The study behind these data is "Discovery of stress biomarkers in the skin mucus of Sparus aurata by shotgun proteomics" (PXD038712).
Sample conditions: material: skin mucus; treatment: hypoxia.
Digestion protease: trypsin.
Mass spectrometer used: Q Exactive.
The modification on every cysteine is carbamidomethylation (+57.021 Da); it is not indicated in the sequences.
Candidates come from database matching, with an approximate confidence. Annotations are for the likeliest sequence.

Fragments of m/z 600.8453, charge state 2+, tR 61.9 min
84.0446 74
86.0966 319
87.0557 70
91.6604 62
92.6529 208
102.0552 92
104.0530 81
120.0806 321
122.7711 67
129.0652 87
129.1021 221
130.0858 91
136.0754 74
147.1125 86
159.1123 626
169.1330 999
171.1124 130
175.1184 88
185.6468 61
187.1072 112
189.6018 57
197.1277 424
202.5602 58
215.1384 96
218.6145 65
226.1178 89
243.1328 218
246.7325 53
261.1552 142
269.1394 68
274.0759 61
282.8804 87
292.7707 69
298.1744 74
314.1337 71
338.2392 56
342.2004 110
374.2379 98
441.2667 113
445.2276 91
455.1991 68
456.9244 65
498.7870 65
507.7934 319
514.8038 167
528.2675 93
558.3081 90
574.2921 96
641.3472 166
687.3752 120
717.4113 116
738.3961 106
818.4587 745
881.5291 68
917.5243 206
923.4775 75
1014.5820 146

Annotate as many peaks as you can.
Imm-E-18: 84.04
Imm-L/I: 86.10
Imm-N: 87.06
Imm-E: 102.06
y(1)-18: 129.10
y(1)-17: 130.09
y(1): 147.11
a(2): 159.11
b(2): 187.11
y(2): 261.16
internal PVT: 298.17
y(3): 374.24
internal TTEL: 445.23
y(9)-18^2: 498.79
y(9)^2: 507.79
internal PVTTE: 528.27
internal PVTTEL: 641.35
y(6): 717.41
y(7): 818.46
y(8): 917.52
y(9): 1014.58

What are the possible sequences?
1. SVPVTTELLNK: 99%

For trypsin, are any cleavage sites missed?
The peptide contains none.